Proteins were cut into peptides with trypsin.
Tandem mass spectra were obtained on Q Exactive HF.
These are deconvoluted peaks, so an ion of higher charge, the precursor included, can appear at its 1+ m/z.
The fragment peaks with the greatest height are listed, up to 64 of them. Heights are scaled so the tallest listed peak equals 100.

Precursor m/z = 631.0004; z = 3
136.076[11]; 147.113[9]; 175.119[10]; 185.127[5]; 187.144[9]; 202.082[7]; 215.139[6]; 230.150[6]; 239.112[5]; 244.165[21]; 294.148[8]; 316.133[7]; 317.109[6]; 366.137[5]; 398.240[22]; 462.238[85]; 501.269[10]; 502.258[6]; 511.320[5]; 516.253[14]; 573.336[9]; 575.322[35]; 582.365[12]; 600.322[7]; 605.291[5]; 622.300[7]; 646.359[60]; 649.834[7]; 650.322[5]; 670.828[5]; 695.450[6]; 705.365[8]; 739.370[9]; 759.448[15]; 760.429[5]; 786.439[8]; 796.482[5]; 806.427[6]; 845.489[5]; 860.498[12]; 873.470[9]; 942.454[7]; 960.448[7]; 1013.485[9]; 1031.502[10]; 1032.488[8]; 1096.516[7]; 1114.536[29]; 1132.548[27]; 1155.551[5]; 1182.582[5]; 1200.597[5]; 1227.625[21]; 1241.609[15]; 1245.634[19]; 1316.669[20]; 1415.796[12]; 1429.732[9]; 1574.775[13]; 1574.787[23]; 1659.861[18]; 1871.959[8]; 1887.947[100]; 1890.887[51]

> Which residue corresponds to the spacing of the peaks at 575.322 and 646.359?
The spacing of 71.037 matches alanine (A), whose residue mass is 71.037.

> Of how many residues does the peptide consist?
18 amino acid residues.

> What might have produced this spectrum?
  KKEDPTSSSATLALPAM[Oxidation]K (prob. 0.99)

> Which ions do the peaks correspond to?
  147.113 y1
  185.127 int. LA
  187.144 int. TL-CO
  215.139 int. TL
  230.150 y2-CH4SO
  294.148 y2
  316.133 int. PAM[Oxidation]
  398.240 y4-CH4SO
  462.238 y4
  501.269 b4
  511.320 y5-CH4SO
  516.253 b10++
  575.322 y5
  582.365 y6-CH4SO
  646.359 y6
  649.834 b13-H2O++
  650.322 b13-NH3++
  695.450 y7-CH4SO
  759.448 y7
  860.498 y8
  942.454 b9-H2O
  1013.485 b10-H2O
  1031.502 b10
  1114.536 b11-H2O
  1132.548 b11
  1227.625 b12-H2O
  1245.634 b12
  1316.669 b13

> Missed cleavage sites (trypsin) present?
Yes, 2: after K1 and K2.

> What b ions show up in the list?
b4, b10, b11, b12 and b13.

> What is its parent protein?
Probable transcription factor At1g61730 (At1g61730, Q9SYA9), residues 106 to 123; it is shared, with other genes numbering 1.